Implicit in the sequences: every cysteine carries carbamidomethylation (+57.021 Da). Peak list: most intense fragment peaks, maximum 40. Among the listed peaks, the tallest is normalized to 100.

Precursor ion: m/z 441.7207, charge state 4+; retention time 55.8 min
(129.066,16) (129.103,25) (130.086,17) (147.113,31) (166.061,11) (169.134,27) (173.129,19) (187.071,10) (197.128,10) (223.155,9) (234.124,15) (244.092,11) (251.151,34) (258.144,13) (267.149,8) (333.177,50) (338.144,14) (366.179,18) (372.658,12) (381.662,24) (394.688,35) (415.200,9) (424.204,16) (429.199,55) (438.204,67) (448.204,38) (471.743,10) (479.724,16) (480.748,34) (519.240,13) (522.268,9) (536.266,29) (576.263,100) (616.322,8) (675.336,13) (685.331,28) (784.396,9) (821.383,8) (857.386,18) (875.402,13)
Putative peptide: LHDLHGDSITVGADGEK
Reliability: 0.99
Other contenders: n/a
PTMs: none | Chemical formula: C74H118N22O28 | Calculated mass: 1762.8486 Da | Source protein: Small ribosomal subunit protein eS1 (rps-3A, P48154) | Position in protein: 226-242 | Organism: Caenorhabditis elegans | Measured neutral mass: 1762.854 Da
Fragment ions:
(129.066,16)[int GA] (129.103,25)[y1-H2O] (130.086,17)[y1-NH3] (147.113,31)[y1] (166.061,11)[none] (169.134,27)[none] (173.129,19)[none] (187.071,10)[int AD] (197.128,10)[none] (223.155,9)[a2] (234.124,15)[none] (244.092,11)[int GAD] (251.151,34)[b2] (258.144,13)[y2-H2O] (267.149,8)[none] (333.177,50)[y3] (338.144,14)[none] (366.179,18)[b3] (372.658,12)[none] (381.662,24)[none] (394.688,35)[b7²⁺] (415.200,9)[none] (424.204,16)[none] (429.199,55)[none] (438.204,67)[b8²⁺] (448.204,38)[y4] (471.743,10)[none] (479.724,16)[none] (480.748,34)[none] (519.240,13)[y5] (522.268,9)[none] (536.266,29)[b10-H2O²⁺] (576.263,100)[y6] (616.322,8)[b5] (675.336,13)[y7] (685.331,28)[none] (784.396,9)[none] (821.383,8)[none] (857.386,18)[b8-H2O] (875.402,13)[b8]

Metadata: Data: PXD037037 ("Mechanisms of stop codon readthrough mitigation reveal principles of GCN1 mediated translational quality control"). Organisms in this study: Caenorhabditis elegans and Homo sapiens. Protein digestion was performed with trypsin. Peptides were fragmented with HCD and the spectra were recorded on Q Exactive HF.